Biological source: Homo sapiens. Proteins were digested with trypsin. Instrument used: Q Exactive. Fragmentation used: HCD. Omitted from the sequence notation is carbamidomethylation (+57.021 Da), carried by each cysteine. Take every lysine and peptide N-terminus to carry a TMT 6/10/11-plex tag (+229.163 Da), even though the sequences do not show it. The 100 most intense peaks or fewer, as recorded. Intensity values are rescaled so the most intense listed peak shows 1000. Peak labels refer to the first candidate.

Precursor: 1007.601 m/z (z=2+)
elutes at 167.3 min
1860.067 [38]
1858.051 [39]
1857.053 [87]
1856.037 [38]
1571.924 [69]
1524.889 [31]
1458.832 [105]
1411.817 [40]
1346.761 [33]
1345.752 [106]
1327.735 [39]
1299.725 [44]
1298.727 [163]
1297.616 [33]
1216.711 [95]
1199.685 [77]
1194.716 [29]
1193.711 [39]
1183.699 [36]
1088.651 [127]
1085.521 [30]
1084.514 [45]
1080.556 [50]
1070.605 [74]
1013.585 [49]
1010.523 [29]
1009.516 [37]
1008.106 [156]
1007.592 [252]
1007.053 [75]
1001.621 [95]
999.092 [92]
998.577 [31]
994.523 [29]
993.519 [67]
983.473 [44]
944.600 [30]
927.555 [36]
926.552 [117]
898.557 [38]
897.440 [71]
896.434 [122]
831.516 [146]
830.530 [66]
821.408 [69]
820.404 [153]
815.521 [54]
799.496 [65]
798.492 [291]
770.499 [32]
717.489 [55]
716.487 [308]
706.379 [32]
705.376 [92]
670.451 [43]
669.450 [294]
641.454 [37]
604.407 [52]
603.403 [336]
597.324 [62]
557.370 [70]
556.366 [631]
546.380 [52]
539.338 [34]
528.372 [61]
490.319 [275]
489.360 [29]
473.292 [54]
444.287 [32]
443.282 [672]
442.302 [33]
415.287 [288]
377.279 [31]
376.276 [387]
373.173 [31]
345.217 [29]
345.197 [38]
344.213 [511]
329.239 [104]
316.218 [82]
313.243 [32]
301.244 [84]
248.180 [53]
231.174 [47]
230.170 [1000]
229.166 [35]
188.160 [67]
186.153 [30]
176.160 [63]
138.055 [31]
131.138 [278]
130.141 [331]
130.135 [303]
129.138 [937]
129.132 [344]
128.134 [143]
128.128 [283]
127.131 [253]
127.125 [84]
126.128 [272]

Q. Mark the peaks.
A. 376.276 -> y1 +K | 490.319 -> y2 +N | 603.403 -> y3 +L | 716.487 -> y4 +I | 831.516 -> y5 +D | 944.600 -> y6 +I | 1001.621 -> y7 +G | 1088.651 -> y8 +S | 1216.711 -> y9 +Q | 1345.752 -> y10 +E | 1458.832 -> y11 +L | 1571.924 -> y12 +L | 344.213 -> b1 +N | 443.282 -> b2 +V | 556.366 -> b3 +L | 669.450 -> b4 +L | 798.492 -> b5 +E | 926.552 -> b6 +Q | 1013.585 -> b7 +S | 1070.605 -> b8 +G | 1183.699 -> b9 +I | 1298.727 -> b10 +D | 1524.889 -> b12 +IL | 473.292 -> y2-17 | 1199.685 -> y9-17 | 1327.735 -> y10-18 | 539.338 -> b3-17 | 316.218 -> a1 | 415.287 -> a2 | 528.372 -> a3 | 641.454 -> a4 | 770.499 -> a5 | 898.557 -> a6 | 999.092 -> prec-17^2 | 373.173 -> SGID internal | 230.170 -> intact tag | 126.128 -> tag reporter | 127.125 -> tag reporter | 127.131 -> tag reporter | 128.128 -> tag reporter | 128.134 -> tag reporter | 129.132 -> tag reporter | 129.138 -> tag reporter | 130.135 -> tag reporter | 130.141 -> tag reporter | 131.138 -> tag reporter | 231.174 -> intact tag iso1 | 345.217 -> b1 iso1 | 377.279 -> y1 iso1 | 444.287 -> b2 iso1 | 557.370 -> b3 iso1 | 604.407 -> y3 iso1 | 670.451 -> b4 iso1 | 717.489 -> y4 iso1 | 799.496 -> b5 iso1 | 927.555 -> b6 iso1 | 1299.725 -> b10 iso1 | 1346.761 -> y10 iso1

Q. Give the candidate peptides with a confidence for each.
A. NVLLEQSGIDILNK
Confidence in the match: very high
Alternatives: none

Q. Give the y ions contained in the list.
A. y1, y2, y3, y4, y5, y6, y7, y8, y9, y10, y11 and y12.

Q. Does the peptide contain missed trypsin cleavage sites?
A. No missed cleavages.